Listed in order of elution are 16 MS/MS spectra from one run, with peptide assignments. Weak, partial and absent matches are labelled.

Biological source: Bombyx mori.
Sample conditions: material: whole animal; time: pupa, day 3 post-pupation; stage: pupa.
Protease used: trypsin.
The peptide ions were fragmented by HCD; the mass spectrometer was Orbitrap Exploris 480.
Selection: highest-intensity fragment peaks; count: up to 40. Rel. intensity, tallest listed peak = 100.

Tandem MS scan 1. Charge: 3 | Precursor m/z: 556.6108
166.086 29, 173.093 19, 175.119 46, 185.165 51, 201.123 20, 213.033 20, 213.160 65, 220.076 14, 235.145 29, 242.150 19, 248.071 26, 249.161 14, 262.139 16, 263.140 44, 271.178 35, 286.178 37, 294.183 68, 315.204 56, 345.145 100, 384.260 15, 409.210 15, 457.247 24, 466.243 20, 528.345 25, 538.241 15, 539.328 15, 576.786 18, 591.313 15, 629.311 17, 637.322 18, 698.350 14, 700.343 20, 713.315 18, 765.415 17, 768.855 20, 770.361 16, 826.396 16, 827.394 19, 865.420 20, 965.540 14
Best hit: IQEDTDSLKVEFDK with an M+1 precursor (fairly high)
Elemental formula: C72H115N17O28 | Calculated mass: 1665.8097 Da | Cleavages seen: 8 of 13
Marked peaks: 242.150: b2, 262.139: y2, 409.210: y3, 538.241: y4, 591.313: y10 2+, 637.322: y5, 765.415: y6, 768.855: y13-NH3 2+, 965.540: y8

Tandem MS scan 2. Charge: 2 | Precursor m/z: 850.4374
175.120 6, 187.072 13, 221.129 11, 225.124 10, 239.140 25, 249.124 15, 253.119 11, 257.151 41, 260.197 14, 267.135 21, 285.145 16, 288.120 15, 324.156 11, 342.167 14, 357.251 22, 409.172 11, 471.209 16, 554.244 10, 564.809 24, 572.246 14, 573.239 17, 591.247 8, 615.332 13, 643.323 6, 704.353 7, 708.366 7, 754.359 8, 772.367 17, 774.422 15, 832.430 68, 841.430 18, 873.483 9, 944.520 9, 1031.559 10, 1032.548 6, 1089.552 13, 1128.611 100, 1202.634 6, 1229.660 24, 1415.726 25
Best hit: (+42.01)-ELGETPSAVC(+57.02)KEPLK (medium)
Marked peaks: 187.072: int GE, 257.151: a2, 260.197: y2, 267.135: b2-H2O, 285.145: b2, 288.120: int GET, 324.156: b3-H2O, 342.167: b3, 357.251: y3, 471.209: b4, 554.244: b5-H2O, 564.809: y10 2+, 615.332: y11 2+, 643.323: int PSAVC(+57.02)K, 708.366: y13 2+, 774.422: y6, 841.430: precursor-H2O 2+, 873.483: y7, 944.520: y8, 1031.559: y9, 1128.611: y10, 1229.660: y11, 1415.726: y13

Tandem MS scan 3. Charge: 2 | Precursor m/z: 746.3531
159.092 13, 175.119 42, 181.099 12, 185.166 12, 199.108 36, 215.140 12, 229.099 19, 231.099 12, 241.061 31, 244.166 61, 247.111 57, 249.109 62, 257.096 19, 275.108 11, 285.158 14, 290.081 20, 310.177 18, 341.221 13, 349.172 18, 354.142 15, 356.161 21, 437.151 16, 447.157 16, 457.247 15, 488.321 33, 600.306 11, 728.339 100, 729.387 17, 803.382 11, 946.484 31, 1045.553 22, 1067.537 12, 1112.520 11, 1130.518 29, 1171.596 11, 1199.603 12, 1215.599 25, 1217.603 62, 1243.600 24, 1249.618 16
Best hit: (+42.01)-TMGDVTRPETITE (medium)
Marked peaks: 231.099: y2-H2O, 247.111: a2, 249.109: y2, 257.096: b2-H2O, 275.108: b2, 447.157: b4, 600.306: y11-H2O 2+, 803.382: b7, 946.484: y8, 1045.553: y9, 1130.518: b10, 1199.603: y11-H2O, 1217.603: y11, 1243.600: b11

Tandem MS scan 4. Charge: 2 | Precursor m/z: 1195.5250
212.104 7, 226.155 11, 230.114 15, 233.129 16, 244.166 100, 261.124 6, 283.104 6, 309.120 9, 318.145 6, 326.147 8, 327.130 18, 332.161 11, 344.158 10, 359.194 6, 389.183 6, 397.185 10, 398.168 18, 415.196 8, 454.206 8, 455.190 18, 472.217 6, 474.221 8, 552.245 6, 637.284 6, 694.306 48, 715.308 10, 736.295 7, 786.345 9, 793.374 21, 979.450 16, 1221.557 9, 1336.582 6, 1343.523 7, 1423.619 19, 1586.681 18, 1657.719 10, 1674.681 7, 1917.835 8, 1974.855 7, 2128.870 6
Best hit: QTNAGPYAYSDNQWVGYDDPK with an M+1 precursor (high)
Elemental formula: C106H145N27O37 | Calculated mass: 2388.0295 Da | Cleavages seen: 16 of 20 | Taxon: Bombyx mori
Marked peaks: 212.104: b2-H2O, 226.155: y2-H2O, 230.114: b2, 233.129: int PY-CO, 244.166: y2, 261.124: int PY, 318.145: int GPY, 326.147: b3-H2O, 327.130: b3-NH3, 332.161: int PYA, 344.158: b3, 359.194: y3, 389.183: int AGPY, 397.185: b4-H2O, 398.168: b4-NH3, 415.196: b4, 454.206: b5-H2O, 455.190: b5-NH3, 472.217: b5, 474.221: y4, 552.245: b6-NH3, 637.284: y5, 694.306: y6, 715.308: b7-NH3, 786.345: b8-NH3, 793.374: y7, 979.450: y8, 1221.557: y10, 1336.582: y11, 1423.619: y12, 1586.681: y13, 1657.719: y14, 1917.835: y16, 1974.855: y17, 2128.870: b19-NH3

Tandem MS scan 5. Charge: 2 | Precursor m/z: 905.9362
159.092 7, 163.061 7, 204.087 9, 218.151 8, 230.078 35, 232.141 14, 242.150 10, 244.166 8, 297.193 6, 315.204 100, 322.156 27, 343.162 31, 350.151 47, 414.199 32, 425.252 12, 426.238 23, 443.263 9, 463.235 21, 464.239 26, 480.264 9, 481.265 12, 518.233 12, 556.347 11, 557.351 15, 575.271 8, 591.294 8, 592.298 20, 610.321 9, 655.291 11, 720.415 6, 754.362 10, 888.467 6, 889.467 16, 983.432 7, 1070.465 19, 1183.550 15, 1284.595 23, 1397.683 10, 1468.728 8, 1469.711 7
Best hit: (+57.02)-DGLALTLSNDVHGNDGR (low) or D(+57.02)GLALTLSNDVHGNDGR (very low)
The peaks do not settle the modification site.
Marked peaks for the first candidate: 230.078: b2, 232.141: y2, 242.150: int GLA, 343.162: b3, 414.199: b4, 518.233: y5, 610.321: b6-H2O, 655.291: y6, 754.362: y7, 983.432: y9, 1070.465: y10, 1183.550: y11, 1284.595: y12, 1397.683: y13, 1468.728: y14

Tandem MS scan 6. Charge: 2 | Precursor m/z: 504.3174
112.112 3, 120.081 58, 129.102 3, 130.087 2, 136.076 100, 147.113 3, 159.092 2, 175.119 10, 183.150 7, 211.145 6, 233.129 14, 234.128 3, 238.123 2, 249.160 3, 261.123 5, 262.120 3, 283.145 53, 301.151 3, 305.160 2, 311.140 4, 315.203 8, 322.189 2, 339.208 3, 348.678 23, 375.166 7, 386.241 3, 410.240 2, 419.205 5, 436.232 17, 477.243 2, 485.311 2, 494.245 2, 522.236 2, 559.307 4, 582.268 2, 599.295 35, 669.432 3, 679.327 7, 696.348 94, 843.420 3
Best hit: (+26.02)-IAQAIVAPAK (low)
Marked peaks: 112.112: a1, 129.102: y1-H2O, 130.087: y1-NH3, 147.113: y1, 183.150: a2, 211.145: b2, 315.203: y3, 339.208: b3, 386.241: y4, 410.240: b4, 485.311: y5, 669.432: y7

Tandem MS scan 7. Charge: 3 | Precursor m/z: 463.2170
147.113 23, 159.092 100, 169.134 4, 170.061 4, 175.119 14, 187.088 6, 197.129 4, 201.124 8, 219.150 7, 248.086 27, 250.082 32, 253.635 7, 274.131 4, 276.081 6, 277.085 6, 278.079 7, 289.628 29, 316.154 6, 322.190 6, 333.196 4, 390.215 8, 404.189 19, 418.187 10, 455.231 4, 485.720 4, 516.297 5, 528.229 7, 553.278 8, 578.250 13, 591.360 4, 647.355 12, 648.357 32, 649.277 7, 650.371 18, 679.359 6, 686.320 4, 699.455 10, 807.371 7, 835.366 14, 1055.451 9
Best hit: HRFDAWYGWK with a sodium ion in place of a proton (+21.982 Da); the site is not settled (fairly high)
Taxon: Bombyx mori
Marked peaks: 147.113: y1, 159.092: immonium W, 289.628: b4 2+, 333.196: y2, 390.215: y3, 418.187: b6 2+, 528.229: b8 2+, 553.278: y4, 578.250: b4, 649.277: b5, 807.371: a6, 835.366: b6, 1055.451: b8

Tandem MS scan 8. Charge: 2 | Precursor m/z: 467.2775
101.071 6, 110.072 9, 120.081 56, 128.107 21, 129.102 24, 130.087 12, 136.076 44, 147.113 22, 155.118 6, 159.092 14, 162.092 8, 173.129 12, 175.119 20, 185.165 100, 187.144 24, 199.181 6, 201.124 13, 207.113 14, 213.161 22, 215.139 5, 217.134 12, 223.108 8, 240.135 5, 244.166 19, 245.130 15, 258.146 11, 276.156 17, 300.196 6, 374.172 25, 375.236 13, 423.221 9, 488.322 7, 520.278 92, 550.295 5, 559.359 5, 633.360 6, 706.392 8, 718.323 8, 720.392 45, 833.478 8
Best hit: VISLPFEK with an M+1 precursor (high)
Elemental formula: C45H73N9O12 | Calculated mass: 931.5379 Da | Cleavages seen: 7 of 7
Marked peaks: 120.081: immonium F, 129.102: y1-H2O, 130.087: y1-NH3, 147.113: y1, 173.129: int IS-CO, 185.165: a2, 201.124: int IS, 213.161: b2, 217.134: int PF-CO, 245.130: int PF, 258.146: y2-H2O, 276.156: y2, 300.196: b3, 374.172: int PFE, 423.221: y3, 520.278: y4, 633.360: y5, 720.392: y6, 833.478: y7

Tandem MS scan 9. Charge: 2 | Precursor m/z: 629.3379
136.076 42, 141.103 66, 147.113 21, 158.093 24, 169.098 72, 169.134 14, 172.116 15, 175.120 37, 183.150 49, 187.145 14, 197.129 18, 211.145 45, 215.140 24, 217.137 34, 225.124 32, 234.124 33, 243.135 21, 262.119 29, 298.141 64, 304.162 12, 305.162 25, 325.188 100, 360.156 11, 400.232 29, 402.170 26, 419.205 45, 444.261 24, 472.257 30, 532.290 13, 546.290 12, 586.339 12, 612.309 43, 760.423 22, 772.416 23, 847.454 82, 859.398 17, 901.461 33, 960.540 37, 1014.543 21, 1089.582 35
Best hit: (+26.02)-AAEISTILEER (medium)
Marked peaks: 141.103: a2, 158.093: y1-NH3, 169.098: b2, 175.120: y1, 298.141: b3, 304.162: y2, 472.257: y8-NH3 2+, 546.290: y4, 760.423: y6, 847.454: y7, 960.540: y8, 1089.582: y9

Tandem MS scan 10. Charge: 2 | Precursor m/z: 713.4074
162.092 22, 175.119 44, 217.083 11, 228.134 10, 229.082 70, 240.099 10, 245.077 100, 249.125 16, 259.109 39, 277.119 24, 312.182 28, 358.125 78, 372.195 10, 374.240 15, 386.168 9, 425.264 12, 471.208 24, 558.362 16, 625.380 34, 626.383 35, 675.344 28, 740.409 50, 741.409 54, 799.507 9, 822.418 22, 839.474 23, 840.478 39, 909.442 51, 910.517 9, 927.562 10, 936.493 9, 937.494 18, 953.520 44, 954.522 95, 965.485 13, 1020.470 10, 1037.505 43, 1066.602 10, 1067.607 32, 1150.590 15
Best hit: (+42.01)-QSAGLQQIAINLK (low)
Marked peaks: 240.099: b2-H2O, 374.240: y3, 386.168: b4, 558.362: y5, 799.507: y7, 927.562: y8

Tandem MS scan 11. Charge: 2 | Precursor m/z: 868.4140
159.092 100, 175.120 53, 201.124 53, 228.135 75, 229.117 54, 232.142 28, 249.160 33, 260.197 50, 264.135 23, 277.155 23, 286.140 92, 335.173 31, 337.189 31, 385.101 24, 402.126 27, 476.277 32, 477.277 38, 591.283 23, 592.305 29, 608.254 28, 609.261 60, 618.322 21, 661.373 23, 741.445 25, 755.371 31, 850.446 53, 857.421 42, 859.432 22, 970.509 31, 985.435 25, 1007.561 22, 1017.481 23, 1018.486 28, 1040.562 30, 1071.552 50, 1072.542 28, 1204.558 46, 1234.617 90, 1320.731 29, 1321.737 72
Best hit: DNDGVYTLTMTTTFR with an M+1 precursor (fairly high)
Elemental formula: C74H115N19O27S | Calculated mass: 1733.7931 Da | Cleavages seen: 6 of 14 | Taxon: Bombyx mori
Marked peaks: 175.120: y1, 385.101: b4-NH3, 402.126: b4, 857.421: y7, 970.509: y8, 1071.552: y9, 1234.617: y10

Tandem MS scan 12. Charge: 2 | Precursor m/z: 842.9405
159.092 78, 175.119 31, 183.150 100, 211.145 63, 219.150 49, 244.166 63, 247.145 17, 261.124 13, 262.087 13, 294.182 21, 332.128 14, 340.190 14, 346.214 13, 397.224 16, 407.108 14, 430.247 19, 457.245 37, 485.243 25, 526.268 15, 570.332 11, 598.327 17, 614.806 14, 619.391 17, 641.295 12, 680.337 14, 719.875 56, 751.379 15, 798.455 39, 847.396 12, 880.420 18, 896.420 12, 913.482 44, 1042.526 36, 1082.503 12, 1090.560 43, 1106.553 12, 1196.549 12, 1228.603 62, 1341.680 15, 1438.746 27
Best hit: FVPLWEN(+0.98)NKVYFK (fairly high)
Elemental formula: C84H117N17O20 | Calculated mass: 1683.8661 Da | Cleavages seen: 8 of 12
Marked peaks: 159.092: immonium W, 183.150: int PL-CO, 211.145: int PL, 219.150: a2, 247.145: b2, 294.182: y2, 397.224: int PLW, 457.245: y3, 526.268: int PLWE, 614.806: y9 2+, 641.295: int PLWEN(+0.98), 719.875: y11 2+, 798.455: y6, 913.482: y7, 1042.526: y8, 1228.603: y9, 1341.680: y10, 1438.746: y11

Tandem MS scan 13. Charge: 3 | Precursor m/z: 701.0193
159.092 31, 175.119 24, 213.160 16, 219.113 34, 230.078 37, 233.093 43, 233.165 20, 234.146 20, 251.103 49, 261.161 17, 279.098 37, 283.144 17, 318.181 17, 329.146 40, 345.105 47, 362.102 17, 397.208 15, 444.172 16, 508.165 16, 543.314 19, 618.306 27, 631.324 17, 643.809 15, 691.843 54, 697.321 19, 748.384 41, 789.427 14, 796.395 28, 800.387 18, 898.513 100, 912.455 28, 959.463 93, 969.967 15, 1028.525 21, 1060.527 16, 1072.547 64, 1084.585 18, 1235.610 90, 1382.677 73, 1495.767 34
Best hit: KQEDDALIDLSDDVPDIAK with an M+1 precursor (low)
Marked peaks: 543.314: y5, 800.387: b7, 959.463: y9, 1072.547: y10

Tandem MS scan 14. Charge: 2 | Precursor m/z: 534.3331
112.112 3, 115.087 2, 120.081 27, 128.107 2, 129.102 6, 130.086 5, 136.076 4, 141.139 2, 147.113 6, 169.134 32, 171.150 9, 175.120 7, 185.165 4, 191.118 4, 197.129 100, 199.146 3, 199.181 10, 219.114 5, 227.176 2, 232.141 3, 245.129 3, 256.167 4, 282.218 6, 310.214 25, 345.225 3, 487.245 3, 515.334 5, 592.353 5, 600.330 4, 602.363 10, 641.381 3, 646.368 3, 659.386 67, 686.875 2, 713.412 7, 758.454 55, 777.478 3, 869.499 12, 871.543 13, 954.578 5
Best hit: (+26.02)-IGIVGSGLIGR (medium)
Marked peaks: 112.112: a1, 169.134: a2, 175.120: y1, 197.129: b2, 199.181: int LI-CO, 227.176: int LI, 232.141: y2, 282.218: a3, 310.214: b3, 345.225: y3, 515.334: y5, 592.353: b7-H2O, 602.363: y6, 641.381: y7-H2O, 659.386: y7, 758.454: y8, 871.543: y9

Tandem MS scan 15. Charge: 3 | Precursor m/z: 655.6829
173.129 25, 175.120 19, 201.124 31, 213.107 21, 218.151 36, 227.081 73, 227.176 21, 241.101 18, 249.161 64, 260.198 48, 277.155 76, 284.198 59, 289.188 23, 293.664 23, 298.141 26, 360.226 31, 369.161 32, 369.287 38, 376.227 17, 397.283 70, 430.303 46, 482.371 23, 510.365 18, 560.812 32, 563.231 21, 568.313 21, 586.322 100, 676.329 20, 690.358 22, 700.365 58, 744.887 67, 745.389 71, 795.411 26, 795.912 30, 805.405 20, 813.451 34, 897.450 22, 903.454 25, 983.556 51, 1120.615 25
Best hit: IYVTKMQ(+0.98)DGLINPEAAAK with an M+2 precursor (low) or IYVTKMQDGLINPEAAAK with an M+3 precursor (very low)
A deamidated peptide is hard to tell from a heavier isotope of the unmodified one.
Taxon: Bombyx mori
Marked peaks for the first candidate: 201.124: y2-NH3, 218.151: y2, 249.161: a2, 277.155: b2, 284.198: int GLI, 289.188: y3, 293.664: y6 2+, 298.141: int PEA, 360.226: y4, 376.227: b3, 568.313: y6-H2O, 586.322: y6, 700.365: y7, 813.451: y8, 983.556: y10

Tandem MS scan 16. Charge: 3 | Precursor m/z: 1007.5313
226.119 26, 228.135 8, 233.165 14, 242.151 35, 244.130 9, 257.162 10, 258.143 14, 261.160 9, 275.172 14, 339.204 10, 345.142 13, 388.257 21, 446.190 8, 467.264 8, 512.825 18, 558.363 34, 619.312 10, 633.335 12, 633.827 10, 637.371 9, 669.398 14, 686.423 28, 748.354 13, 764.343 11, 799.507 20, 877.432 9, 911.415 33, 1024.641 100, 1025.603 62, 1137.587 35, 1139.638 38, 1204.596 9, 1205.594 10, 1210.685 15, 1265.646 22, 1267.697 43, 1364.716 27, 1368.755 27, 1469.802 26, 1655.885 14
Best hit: FLDKDEYIIQVWTTGADPQIQGLLQK with an M+1 precursor (high)
Elemental formula: C139H215N33O42 | Calculated mass: 3018.5702 Da | Cleavages seen: 17 of 25
Marked peaks: 226.119: int PQ, 228.135: int QV, 233.165: a2, 242.151: int IQ, 244.130: b4-NH3 2+, 257.162: y2-H2O, 258.143: y2-NH3, 261.160: b2, 275.172: y2, 339.204: int PQI, 345.142: int TGAD, 388.257: y3, 467.264: int PQIQ, 558.363: y5, 619.312: b5, 637.371: int PQIQGL, 669.398: y6-NH3, 686.423: y6, 748.354: b6, 799.507: y7, 911.415: b7, 1137.587: b9, 1139.638: y10, 1210.685: y11, 1265.646: b10, 1267.697: y12, 1364.716: b11, 1368.755: y13, 1469.802: y14, 1655.885: y15